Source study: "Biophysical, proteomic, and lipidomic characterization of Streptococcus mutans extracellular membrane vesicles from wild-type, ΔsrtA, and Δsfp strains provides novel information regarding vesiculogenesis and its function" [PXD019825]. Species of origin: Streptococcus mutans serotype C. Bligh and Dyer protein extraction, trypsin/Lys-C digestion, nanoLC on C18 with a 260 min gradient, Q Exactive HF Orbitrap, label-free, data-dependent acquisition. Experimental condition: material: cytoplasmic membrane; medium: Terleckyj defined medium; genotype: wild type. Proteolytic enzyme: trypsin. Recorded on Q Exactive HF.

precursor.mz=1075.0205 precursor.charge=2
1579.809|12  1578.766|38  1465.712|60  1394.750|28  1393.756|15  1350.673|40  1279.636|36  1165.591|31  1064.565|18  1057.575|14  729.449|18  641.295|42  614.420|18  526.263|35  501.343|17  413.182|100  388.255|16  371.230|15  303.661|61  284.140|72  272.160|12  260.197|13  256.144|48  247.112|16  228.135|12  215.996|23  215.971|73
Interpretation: SAPWELDANTGYDDLLQLK, very likely
Formula: C96H145N23O33; Calculated monoisotopic mass: 2148.0375 Da; Precursor mass error: -5.1 ppm; Intensity explained: 53%; Taxon: Streptococcus mutans; Neutral mass: 2148.026 Da
Assigned peaks: 228.135: a3 | 260.197: y2 | 371.230: y3-NH3 | 388.255: y3 | 413.182: PWE internal | 501.343: y4 | 526.263: PWEL internal | 614.420: y5 | 641.295: PWELD internal | 729.449: y6 | 1064.565: y9 | 1165.591: y10 | 1279.636: y11 | 1350.673: y12 | 1465.712: y13